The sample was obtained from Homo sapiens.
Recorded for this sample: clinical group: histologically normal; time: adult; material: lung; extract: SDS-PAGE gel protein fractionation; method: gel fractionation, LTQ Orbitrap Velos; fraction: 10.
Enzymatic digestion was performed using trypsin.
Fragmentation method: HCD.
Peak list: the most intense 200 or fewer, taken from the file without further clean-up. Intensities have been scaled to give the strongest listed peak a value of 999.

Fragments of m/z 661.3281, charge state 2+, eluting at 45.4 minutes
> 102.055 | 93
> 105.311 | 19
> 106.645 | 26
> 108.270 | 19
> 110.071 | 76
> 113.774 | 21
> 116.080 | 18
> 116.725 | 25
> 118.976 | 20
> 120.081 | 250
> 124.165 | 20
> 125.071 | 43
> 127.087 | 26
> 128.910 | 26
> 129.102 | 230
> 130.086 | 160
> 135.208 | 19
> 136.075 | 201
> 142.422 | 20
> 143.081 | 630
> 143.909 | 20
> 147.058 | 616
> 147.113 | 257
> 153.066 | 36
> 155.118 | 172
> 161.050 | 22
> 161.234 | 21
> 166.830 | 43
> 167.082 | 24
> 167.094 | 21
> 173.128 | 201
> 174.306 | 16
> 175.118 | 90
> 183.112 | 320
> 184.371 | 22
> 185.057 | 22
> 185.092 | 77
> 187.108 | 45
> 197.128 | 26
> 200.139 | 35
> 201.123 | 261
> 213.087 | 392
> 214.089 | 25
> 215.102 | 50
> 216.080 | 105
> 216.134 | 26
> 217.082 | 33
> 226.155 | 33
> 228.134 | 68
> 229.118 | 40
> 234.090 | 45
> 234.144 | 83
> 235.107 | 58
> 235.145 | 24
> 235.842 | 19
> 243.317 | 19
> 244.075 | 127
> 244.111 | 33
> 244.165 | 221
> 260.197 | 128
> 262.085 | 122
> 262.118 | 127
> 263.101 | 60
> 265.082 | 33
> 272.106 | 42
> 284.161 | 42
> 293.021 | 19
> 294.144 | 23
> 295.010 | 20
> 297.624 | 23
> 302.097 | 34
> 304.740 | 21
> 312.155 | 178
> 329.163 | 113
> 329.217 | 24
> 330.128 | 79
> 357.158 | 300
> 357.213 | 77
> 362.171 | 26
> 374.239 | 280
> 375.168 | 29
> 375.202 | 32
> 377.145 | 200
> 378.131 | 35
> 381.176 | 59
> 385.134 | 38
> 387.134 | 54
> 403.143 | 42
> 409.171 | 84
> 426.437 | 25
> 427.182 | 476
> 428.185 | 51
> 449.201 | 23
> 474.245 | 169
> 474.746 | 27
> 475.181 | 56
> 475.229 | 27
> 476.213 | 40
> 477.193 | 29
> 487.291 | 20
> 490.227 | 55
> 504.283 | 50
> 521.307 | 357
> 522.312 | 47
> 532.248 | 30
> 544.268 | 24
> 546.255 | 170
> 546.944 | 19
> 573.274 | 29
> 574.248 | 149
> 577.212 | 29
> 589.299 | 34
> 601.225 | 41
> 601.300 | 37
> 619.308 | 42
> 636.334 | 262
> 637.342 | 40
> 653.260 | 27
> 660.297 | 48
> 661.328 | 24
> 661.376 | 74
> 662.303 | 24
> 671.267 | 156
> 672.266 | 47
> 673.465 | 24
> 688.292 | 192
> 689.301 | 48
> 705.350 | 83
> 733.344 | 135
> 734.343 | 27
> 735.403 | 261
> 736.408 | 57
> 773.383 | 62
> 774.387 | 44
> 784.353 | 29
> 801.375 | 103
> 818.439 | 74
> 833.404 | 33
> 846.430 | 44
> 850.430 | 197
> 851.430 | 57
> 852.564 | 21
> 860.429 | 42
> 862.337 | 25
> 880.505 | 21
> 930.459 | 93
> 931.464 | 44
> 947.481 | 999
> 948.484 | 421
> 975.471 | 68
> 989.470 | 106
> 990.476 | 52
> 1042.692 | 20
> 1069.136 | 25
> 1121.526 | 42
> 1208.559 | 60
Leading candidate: [+43.0058]-ISMPDVDFNLK
Chance of being right: 0.99
Alternatives: none in contention
Molecular formula: C58H92N14O19S
Precursor mass error: +2.5 ppm
Share of listed intensity explained: 45%
Bonds covered: 8 of 10
Taxon: Homo sapiens
Observed mass: 1320.642 Da
Assignments: 120.08 = immonium F; 129.10 = a1; 130.09 = y1-NH3; 147.11 = y1; 216.13 = a2; 260.20 = y2; 312.16 = int(PDV); 330.13 = int(DVD); 357.16 = b3-H2O; 357.21 = y3-NH3; 362.17 = int(VDF); 374.24 = y3; 375.17 = b3; 375.20 = int(FNL); 377.15 = int(DFN); 427.18 = int(PDVD); 428.19 = int(PDVD) M+1; 474.25 = y8(2+); 474.75 = y8(2+) M+1; 476.21 = int(VDFN); 490.23 = int(DFNL); 504.28 = y4-NH3; 521.31 = y4; 522.31 = y4 M+1; 574.25 = int(PDVDF); 619.31 = y5-NH3; 636.33 = y5; 637.34 = y5 M+1; 661.33 = precursor(2+); 688.29 = int(PDVDFN); 689.30 = int(PDVDFN) M+1; 735.40 = y6; 736.41 = y6 M+1; 833.40 = y7-NH3; 850.43 = y7; 851.43 = y7 M+1; 930.46 = y8-NH3; 931.46 = y8-NH3 M+1; 947.48 = y8; 948.48 = y8 M+1